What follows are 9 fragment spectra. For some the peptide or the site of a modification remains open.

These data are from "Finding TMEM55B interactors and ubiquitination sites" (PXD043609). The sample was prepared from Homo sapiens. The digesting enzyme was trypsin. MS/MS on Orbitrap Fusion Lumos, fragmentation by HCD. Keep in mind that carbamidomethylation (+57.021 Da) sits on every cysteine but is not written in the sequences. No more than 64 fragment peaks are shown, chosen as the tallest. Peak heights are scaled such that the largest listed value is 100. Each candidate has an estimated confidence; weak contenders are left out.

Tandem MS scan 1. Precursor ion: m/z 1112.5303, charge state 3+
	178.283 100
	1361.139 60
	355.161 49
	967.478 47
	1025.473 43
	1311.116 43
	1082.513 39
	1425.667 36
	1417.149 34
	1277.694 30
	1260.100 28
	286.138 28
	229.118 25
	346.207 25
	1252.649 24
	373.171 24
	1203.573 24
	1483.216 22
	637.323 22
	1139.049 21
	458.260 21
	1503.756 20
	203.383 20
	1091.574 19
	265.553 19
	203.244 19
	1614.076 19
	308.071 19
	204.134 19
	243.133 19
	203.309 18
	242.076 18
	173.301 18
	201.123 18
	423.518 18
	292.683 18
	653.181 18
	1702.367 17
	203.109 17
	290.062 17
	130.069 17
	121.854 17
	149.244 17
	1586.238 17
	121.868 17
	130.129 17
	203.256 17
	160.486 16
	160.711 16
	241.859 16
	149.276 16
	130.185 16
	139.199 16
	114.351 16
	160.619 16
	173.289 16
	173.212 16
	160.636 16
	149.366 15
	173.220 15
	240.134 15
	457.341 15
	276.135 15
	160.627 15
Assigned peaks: 201.123 (a2), 204.134 (y2), 229.118 (b2), 286.138 (b3), 346.207 (y4), 355.161 (b4-H2O), 373.171 (b4), 637.323 (y7), 967.478 (y10), 1260.100 (y24^2+), 1361.139 (y26^2+), 1417.149 (y27-NH3^2+), 1425.667 (y27^2+), 1586.238 (b31-H2O^2+)
Ranking:
- LDGSLETTN[+0.9840]EILDSASHDCPLVTQTYGAAAGK - tentative, 40%
- LDGSLETTNEILDSASHDCPLVTQTYGAAAGK with an M+1 precursor - speculative, 5%

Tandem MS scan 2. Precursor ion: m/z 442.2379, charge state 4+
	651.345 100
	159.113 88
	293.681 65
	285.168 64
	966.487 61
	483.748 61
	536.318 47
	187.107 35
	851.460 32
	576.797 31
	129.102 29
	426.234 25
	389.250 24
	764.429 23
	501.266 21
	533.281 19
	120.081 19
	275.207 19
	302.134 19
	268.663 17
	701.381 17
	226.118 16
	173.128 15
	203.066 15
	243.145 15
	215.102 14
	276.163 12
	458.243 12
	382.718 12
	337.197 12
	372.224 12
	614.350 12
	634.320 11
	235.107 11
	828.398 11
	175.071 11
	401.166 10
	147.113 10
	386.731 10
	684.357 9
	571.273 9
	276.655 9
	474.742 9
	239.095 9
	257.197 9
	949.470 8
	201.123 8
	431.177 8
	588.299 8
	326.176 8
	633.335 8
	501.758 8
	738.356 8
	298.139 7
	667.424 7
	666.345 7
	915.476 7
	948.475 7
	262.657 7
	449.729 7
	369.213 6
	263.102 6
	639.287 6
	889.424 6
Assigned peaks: 129.102 (y1-H2O), 147.113 (y1), 173.128 (a2), 201.123 (b2), 257.197 (y2-H2O), 275.207 (y2), 474.742 (y8-H2O^2+), 483.748 (y8^2+), 533.281 (y9^2+), 684.357 (b7-NH3), 701.381 (b7), 948.475 (y8-H2O), 966.487 (y8)
Ranking:
- VTISDGKVADEEKPKK plus a sodium ion in place of a proton (+21.982 Da), site not determined - tentative, 40%

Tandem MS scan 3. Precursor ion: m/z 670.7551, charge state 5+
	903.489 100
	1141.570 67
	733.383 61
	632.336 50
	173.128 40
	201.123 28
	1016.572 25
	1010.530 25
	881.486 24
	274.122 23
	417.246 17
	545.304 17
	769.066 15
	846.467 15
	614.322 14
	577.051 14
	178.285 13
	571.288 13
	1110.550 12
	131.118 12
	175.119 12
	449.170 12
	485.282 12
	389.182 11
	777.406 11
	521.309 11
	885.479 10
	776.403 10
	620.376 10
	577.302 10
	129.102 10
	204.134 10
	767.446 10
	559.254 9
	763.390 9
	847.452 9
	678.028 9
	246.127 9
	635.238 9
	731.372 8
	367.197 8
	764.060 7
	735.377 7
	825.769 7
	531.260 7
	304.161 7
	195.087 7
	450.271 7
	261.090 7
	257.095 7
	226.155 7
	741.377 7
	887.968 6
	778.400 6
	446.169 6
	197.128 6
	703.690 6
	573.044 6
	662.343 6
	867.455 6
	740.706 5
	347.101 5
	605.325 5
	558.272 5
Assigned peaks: 175.119 (y1), 197.128 (VP internal), 226.155 (PK internal), 246.127 (a2), 274.122 (b2), 304.161 (y2), 347.101 (CEG internal), 367.197 (y6^2+), 417.246 (y3), 446.169 (CEGV internal), 531.260 (a5), 545.304 (y4), 559.254 (b5), 614.322 (y5-H2O), 632.336 (y5), 733.383 (y6), 735.377 (y13-H2O^2+), 740.706 (b19^3+), 778.400 (b20^3+), 846.467 (y7), 867.455 (b15^2+), 885.479 (y8-H2O), 903.489 (y8), 1016.572 (y9), 1110.550 (b19^2+)
Ranking:
- LCEGVPKDTLELLHQKDDQILGLTSQLER with an M+1 precursor - good, 90%
PTMs: only the fixed ones
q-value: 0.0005

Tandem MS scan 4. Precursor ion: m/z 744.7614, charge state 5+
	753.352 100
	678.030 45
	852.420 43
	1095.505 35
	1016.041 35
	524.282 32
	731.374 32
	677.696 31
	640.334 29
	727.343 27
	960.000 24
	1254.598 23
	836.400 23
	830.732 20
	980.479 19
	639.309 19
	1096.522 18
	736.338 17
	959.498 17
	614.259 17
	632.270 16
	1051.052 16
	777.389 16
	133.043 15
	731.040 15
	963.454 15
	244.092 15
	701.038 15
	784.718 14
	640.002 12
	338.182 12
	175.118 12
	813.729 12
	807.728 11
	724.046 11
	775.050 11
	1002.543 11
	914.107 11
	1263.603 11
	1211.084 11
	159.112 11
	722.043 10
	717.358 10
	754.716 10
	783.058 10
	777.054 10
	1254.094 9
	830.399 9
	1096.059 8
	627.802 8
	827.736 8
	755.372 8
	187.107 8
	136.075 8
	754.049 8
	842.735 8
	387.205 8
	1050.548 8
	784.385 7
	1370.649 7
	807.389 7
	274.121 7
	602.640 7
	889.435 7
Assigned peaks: 133.043 (imm. C(cam)), 136.075 (imm. Y), 159.112 (a2), 175.118 (y1), 187.107 (b2), 244.092 (DQ internal), 274.121 (IC internal), 338.182 (y2), 387.205 (LIC internal), 524.282 (y4), 639.309 (y5), 640.002 (b17^3+), 640.334 (b17^3+ 13C), 677.696 (b18^3+), 678.030 (b18^3+ 13C), 731.040 (b19^3+), 731.374 (b19^3+ 13C), 753.352 (y6), 784.385 (b20^3+), 784.718 (b20^3+ 13C), 852.420 (y7), 959.498 (b17^2+), 960.000 (b17^2+ 13C), 963.454 (y8-NH3), 980.479 (y8), 1016.041 (b18^2+), 1095.505 (y9), 1096.059 (b19^2+), 1211.084 (b21-NH3^2+), 1254.094 (b22-H2O^2+), 1254.598 (b22-NH3^2+), 1263.603 (y11-H2O)
Ranking:
- SVDHLERPTSFPRPGQLICCSSVDQVNDSVYR with an M+1 precursor - good, 90%
PTMs: only the fixed ones
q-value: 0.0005

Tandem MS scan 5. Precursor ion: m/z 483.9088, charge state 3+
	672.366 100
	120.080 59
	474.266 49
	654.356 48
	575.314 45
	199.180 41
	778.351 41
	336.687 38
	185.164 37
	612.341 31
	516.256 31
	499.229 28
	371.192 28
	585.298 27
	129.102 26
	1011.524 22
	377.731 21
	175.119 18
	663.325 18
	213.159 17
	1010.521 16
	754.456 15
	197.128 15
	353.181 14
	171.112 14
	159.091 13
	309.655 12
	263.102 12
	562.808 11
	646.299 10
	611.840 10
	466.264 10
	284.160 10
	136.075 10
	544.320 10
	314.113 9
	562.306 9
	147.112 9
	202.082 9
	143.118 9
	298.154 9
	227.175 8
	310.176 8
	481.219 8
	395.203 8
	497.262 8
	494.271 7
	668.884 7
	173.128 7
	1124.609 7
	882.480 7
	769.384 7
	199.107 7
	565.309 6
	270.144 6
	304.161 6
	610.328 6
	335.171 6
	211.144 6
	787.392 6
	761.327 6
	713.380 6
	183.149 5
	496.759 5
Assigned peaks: 120.080 (imm. F), 143.118 (GL-CO internal), 159.091 (imm. W), 171.112 (GL internal), 175.119 (y1), 199.107 (PT internal), 202.082 (SN internal), 263.102 (FD internal), 298.154 (b2-NH3), 304.161 (y2), 336.687 (y6^2+), 474.266 (y4), 499.229 (b4-NH3), 516.256 (b4), 575.314 (y5), 646.299 (b5-NH3), 654.356 (y6-H2O), 663.325 (b5), 672.366 (y6), 761.327 (b6-NH3), 769.384 (y7-H2O), 778.351 (b6), 787.392 (y7)
Ranking:
- KWSNFDPTGLER - firm, 99%
PTMs: none
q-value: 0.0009

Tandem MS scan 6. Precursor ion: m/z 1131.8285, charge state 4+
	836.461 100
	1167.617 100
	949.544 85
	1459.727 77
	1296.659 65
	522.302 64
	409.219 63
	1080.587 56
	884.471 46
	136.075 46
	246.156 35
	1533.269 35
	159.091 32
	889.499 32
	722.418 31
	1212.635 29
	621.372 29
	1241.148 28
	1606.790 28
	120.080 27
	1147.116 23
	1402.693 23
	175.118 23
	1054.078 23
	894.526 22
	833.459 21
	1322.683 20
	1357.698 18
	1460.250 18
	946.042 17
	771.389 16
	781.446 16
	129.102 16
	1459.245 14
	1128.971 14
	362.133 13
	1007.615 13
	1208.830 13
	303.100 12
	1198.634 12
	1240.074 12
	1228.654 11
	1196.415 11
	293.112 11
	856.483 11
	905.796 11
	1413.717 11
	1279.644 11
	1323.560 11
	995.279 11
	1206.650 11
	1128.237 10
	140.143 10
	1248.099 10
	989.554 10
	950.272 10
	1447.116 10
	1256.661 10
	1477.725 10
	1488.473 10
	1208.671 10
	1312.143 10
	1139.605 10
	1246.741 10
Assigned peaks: 120.080 (imm. F), 136.075 (imm. Y), 159.091 (imm. W), 175.118 (y1), 246.156 (y2), 293.112 (YE internal), 409.219 (y3), 522.302 (y4), 621.372 (y5), 722.418 (y6), 771.389 (b7), 836.461 (y7), 884.471 (b8), 889.499 (b16^2+), 946.042 (b17^2+), 949.544 (y8), 989.554 (b18^2+), 1054.078 (b19^2+), 1080.587 (b10), 1147.116 (b20^2+), 1167.617 (y10), 1212.635 (b21^2+), 1241.148 (b22^2+), 1279.644 (y11-NH3), 1296.659 (y11), 1322.683 (b23^2+), 1402.693 (b24^2+), 1459.245 (b25^2+), 1459.727 (y12), 1477.725 (y24-H2O^2+), 1606.790 (y13)
Ranking:
- GKVEEVELPVEKVDIIISEWMGYCLFYESMLNTVLYAR with an M+1 precursor - good, 90%
PTMs: only the fixed ones
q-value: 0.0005

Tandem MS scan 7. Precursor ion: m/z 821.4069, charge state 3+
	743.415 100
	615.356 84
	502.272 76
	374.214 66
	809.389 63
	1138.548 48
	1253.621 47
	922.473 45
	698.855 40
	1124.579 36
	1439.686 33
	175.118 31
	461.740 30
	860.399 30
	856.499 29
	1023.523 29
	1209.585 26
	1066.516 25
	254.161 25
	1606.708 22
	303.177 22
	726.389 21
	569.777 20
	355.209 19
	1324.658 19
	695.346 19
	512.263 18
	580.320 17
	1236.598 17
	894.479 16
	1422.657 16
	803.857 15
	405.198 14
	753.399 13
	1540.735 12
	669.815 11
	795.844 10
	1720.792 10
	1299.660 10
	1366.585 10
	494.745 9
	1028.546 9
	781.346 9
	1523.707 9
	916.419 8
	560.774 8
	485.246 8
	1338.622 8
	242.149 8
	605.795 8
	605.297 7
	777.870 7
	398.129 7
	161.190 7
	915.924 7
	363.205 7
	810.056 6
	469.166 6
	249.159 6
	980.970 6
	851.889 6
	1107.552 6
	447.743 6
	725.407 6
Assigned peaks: 175.118 (y1), 242.149 (IQ internal), 254.161 (b2), 303.177 (y2), 355.209 (b3), 374.214 (y3), 398.129 (ENGN[-17.0265] internal), 405.198 (b7^2+), 461.740 (b8^2+), 485.246 (y4-NH3), 502.272 (y4), 512.263 (b9^2+), 560.774 (b10-H2O^2+), 569.777 (b10^2+), 580.320 (b5), 605.297 (b11^2+), 605.795 (b11^2+ 13C), 615.356 (y5), 669.815 (b12^2+), 695.346 (b6), 726.389 (y6-NH3), 743.415 (y6), 803.857 (b15^2+), 809.389 (b7), 851.889 (b16-NH3^2+), 856.499 (y7), 860.399 (b16^2+), 894.479 (a8), 922.473 (b8), 980.970 (b18^2+), 1023.523 (b9), 1107.552 (y10-NH3), 1124.579 (y10), 1138.548 (b10), 1209.585 (b11), 1236.598 (y11-NH3), 1253.621 (y11), 1324.658 (y12), 1338.622 (b12), 1422.657 (y13-NH3), 1439.686 (y13), 1523.707 (y14-NH3), 1540.735 (y14), 1606.708 (b15)
Ranking:
- RPTPQDNLTDAENGN[-17.0265]IQLQAQR - tentative, 40%
- RPTPQDNLTDAEN[-17.0265]GNIQLQAQR - speculative, 35%

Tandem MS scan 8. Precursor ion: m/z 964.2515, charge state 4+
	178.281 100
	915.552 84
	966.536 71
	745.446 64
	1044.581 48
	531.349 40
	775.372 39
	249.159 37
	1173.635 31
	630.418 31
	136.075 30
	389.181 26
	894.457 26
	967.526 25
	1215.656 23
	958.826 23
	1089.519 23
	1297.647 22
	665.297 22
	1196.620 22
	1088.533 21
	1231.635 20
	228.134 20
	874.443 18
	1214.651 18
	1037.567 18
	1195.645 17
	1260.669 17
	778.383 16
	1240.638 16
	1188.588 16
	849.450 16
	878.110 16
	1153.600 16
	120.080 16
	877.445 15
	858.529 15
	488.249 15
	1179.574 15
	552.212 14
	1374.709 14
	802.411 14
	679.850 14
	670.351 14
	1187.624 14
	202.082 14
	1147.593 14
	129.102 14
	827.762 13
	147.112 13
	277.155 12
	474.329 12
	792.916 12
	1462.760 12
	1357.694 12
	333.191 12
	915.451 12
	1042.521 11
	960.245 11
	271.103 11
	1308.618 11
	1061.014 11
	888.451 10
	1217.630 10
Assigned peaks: 129.102 (y1-H2O), 136.075 (imm. Y), 147.112 (y1), 202.082 (SN internal), 228.134 (VQ internal), 249.159 (a2), 277.155 (b2), 474.329 (y4), 531.349 (y5), 552.212 (b4), 630.418 (y6), 665.297 (b5), 745.446 (y7), 778.383 (b6), 849.450 (a7), 858.529 (y8), 877.445 (b7), 915.552 (y9), 1173.635 (y11), 1187.624 (b21-H2O^2+), 1196.620 (b21^2+), 1231.635 (b22-NH3^2+), 1260.669 (y12), 1357.694 (y13-NH3), 1374.709 (y13)
Ranking:
- LYCDLLVQQVDKTKEVTTTGVSNSEEGIDVGTLLK with an M+1 precursor - good, 95%
PTMs: only the fixed ones
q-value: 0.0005

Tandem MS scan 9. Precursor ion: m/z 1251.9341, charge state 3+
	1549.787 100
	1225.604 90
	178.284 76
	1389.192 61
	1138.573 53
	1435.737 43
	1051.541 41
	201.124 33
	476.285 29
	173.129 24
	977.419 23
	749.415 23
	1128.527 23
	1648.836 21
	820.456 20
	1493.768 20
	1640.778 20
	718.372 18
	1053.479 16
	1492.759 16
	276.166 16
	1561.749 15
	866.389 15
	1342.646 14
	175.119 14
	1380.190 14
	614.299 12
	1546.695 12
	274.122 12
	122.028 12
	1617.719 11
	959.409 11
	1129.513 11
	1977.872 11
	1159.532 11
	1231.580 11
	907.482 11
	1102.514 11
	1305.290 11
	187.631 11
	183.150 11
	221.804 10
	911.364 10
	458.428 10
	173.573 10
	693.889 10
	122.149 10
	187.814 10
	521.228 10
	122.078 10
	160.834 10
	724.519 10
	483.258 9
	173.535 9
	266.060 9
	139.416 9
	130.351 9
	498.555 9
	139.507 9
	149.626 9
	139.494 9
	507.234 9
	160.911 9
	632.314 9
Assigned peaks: 173.129 (a2), 175.119 (y1), 201.124 (b2), 274.122 (LC internal), 276.166 (y2), 476.285 (y4), 483.258 (PADKA internal), 614.299 (b6-H2O), 632.314 (b6), 718.372 (y15^2+), 749.415 (y7), 820.456 (y8), 907.482 (y9), 959.409 (b9-H2O), 977.419 (b9), 1051.541 (y11), 1053.479 (b22^2+), 1138.573 (y12), 1225.604 (y13), 1380.190 (y31-H2O^2+), 1389.192 (y31^2+), 1435.737 (y15), 1492.759 (y16), 1493.768 (y16 13C), 1546.695 (b15), 1549.787 (y17), 1561.749 (y34^2+), 1617.719 (b16), 1640.778 (y36^2+), 1648.836 (y18)
Ranking:
- TVLCGTCGQPADKASASGSGAQ[+0.9840]VGGPISSGSSASSVTVTR - tentative, 40%
- TVLCGTCGQPADKASASGSGAQVGGPISSGSSASSVTVTR with an M+1 precursor - speculative, 20%